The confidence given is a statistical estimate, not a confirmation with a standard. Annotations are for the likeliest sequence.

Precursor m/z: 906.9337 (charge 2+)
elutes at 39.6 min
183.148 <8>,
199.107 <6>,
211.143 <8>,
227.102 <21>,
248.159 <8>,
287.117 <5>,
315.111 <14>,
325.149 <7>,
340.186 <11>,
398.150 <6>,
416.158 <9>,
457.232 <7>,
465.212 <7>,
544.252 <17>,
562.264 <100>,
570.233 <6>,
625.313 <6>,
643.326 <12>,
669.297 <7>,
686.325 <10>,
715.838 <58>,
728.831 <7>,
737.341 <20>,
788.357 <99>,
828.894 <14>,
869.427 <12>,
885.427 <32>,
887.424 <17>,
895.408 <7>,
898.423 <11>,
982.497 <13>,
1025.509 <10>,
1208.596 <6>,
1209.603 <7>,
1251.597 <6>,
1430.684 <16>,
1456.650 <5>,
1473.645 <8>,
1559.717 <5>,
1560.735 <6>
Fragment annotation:
- 199.11: internal PE-CO
- 227.10: internal PE
- 248.16: y2
- 315.11: internal PGC[Carbamidomethyl]
- 416.16: internal PGC[Carbamidomethyl]T
- 465.21: y4
- 544.25: y5-H2O
- 562.26: y5
- 643.33: internal PGC[Carbamidomethyl]TKV
- 715.84: y13++
- 788.36: y7
- 828.89: y15++
- 869.43: y8-H2O
- 887.42: y8
- 898.42: parent-NH3++
- 1025.51: b9
- 1251.60: b11
- 1430.68: y13
- 1559.72: y14
Interpretation: [Carbamyl]-IPEPGC[Carbamidomethyl]TKVPEPGC[Carbamidomethyl]TK
Match confidence: moderate
Precursor neutral mass: 1811.853 Da

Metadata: The origin of the sample is Homo sapiens. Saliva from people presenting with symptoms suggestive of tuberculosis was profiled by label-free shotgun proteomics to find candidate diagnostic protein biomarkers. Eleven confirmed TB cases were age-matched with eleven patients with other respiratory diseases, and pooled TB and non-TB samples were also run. Recorded for this sample: material: saliva. Proteins were subjected to digestion with trypsin. Mass spectrometer Q Exactive, fragmentation HCD.